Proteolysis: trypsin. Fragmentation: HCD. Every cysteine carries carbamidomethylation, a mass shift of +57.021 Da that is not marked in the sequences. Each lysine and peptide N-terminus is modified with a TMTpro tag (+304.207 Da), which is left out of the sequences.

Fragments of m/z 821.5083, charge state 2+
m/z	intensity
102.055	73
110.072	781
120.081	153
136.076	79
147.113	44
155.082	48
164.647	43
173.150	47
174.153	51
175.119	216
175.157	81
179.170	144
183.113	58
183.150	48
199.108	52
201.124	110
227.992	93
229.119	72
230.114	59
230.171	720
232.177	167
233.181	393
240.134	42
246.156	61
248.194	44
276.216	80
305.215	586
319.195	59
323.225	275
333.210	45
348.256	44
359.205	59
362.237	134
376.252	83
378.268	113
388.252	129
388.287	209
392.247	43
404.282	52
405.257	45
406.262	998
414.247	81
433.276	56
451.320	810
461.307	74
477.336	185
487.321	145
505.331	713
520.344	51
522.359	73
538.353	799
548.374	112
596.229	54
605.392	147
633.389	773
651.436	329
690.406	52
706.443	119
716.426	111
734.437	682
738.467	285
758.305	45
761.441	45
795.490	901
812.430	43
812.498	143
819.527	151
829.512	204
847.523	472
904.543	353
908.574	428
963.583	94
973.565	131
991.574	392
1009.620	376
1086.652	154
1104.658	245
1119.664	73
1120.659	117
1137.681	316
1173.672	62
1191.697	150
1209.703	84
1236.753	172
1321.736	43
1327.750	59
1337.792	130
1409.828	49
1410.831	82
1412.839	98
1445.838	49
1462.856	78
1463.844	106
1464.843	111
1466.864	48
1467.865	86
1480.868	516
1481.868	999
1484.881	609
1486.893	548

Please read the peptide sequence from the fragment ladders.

The neutral mass calculated from the precursor m/z 821.5083 and charge 2+ is 1641.002 Da.

y series from the C-terminal end, starting value H2O + H+ (19.018):
y1 451.320: +432.302 = K(+304.21)
y2 538.353: +87.033 = S
y3 651.436: +113.083 = L/I
y4 738.467: +87.031 = S
y5 795.490: +57.023 = G
y6 908.574: +113.084 = L/I
y7 1009.620: +101.046 = T
y8 1137.681: +128.061 = Q
y9 1236.753: +99.072 = V
From the last y ion to the whole peptide (MH+): 405.26 = T with the terminal +304.21

Stepping through the b ions from the N-terminus, beginning from a proton (1.007):
b1 406.262: +405.255 = T with the terminal +304.21
b2 505.331: +99.069 = V
b3 633.389: +128.058 = Q
b4 734.437: +101.048 = T
b5 847.523: +113.086 = L/I
b6 904.543: +57.020 = G
b7 991.574: +87.031 = S
b8 1104.658: +113.084 = L/I
b9 1191.697: +87.039 = S
Remainder from the last b ion to MH+ minus water: 432.30 = K(+304.21)

We match the spectrum to TVQTLGSLSK, calculated mass 1640.996 Da. These steps cannot tell L from I.

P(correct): 0.99
Peak labels: int(SL-H2O) 183.11, int(SL) 201.12, int(QT) 230.11, intact tag 305.22, a1 378.27, b1 406.26, y1 451.32, a2 477.34, b2-H2O 487.32, b2 505.33, y2-H2O 520.34, y2 538.35, a3 605.39, b3 633.39, y3 651.44, a4 706.44, b4-H2O 716.43, b4 734.44, y4 738.47, y5 795.49, p-H2O++ 812.50, a5 819.53, b5-H2O 829.51, b5 847.52, b6 904.54, y6 908.57, a7 963.58, b7-H2O 973.57, b7 991.57, y7 1009.62, b8-H2O 1086.65, b8 1104.66, y8-H2O 1119.66, y8-NH3 1120.66, y8 1137.68, b9-H2O 1173.67, b9 1191.70, y9 1236.75